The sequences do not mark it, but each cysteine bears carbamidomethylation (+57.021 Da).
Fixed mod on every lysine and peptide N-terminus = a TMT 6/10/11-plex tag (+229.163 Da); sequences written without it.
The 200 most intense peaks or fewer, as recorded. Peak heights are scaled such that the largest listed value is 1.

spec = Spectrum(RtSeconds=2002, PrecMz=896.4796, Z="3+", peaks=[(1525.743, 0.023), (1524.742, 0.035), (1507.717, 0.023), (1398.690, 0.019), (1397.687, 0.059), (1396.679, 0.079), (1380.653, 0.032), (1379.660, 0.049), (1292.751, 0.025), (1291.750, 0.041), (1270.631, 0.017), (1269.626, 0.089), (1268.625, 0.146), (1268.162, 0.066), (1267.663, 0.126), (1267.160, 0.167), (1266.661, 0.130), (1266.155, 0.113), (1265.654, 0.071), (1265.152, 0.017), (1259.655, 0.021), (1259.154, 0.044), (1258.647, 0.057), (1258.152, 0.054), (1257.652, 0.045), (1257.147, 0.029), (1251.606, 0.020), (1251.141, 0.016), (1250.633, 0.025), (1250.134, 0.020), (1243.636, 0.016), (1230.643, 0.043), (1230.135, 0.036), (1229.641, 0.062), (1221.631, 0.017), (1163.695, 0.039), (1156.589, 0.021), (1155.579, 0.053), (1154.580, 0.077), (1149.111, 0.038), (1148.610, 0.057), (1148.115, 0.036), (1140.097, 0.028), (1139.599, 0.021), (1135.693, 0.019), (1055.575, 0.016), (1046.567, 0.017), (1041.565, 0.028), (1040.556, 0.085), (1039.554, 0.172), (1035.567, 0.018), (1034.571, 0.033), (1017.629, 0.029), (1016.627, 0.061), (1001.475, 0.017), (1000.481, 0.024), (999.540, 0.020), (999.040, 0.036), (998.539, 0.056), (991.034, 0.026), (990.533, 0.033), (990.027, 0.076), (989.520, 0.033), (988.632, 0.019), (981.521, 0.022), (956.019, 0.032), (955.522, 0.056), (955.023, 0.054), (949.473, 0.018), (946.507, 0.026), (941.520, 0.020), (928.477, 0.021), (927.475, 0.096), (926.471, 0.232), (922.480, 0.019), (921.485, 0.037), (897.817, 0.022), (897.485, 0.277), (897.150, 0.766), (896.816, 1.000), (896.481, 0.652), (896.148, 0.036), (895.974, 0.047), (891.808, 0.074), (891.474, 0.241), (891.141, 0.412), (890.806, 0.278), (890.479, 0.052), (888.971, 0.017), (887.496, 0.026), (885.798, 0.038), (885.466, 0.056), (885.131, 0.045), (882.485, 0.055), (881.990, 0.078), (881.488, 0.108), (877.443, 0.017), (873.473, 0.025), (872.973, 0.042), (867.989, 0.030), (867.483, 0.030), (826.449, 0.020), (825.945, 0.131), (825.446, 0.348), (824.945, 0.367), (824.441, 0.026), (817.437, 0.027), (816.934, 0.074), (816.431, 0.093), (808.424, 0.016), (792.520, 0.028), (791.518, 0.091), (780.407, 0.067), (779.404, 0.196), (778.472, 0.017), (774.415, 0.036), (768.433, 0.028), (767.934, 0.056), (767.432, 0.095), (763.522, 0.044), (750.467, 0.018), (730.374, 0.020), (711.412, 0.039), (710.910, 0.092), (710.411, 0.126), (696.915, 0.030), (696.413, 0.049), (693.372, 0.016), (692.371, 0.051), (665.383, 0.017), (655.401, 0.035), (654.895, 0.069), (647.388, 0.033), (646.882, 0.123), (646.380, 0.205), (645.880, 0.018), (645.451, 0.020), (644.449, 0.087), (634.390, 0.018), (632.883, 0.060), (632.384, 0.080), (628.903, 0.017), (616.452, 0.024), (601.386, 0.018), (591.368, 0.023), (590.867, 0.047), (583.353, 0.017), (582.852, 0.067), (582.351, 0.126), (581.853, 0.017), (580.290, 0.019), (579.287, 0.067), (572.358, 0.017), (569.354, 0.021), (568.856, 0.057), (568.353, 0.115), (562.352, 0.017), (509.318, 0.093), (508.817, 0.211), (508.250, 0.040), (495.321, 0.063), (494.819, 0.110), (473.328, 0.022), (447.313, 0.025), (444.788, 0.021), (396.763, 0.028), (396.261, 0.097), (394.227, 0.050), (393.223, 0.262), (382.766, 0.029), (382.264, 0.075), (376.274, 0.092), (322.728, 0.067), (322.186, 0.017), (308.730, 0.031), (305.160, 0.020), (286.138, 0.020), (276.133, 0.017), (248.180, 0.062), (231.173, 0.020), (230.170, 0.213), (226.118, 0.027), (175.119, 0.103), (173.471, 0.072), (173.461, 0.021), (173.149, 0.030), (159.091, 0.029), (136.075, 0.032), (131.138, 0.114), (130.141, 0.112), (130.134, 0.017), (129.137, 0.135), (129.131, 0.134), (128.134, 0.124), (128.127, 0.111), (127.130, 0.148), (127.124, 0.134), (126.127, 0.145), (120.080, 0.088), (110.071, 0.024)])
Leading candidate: unidentified

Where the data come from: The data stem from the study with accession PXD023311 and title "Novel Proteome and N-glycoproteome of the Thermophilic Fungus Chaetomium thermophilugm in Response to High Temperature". Biological source: Thermochaetoides thermophila. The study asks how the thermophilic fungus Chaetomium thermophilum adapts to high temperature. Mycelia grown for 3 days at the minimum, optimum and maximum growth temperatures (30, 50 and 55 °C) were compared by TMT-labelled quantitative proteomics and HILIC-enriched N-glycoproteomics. The proteins had been digested by trypsin. The measurements used Q Exactive Plus as the mass spectrometer and HCD for fragmentation.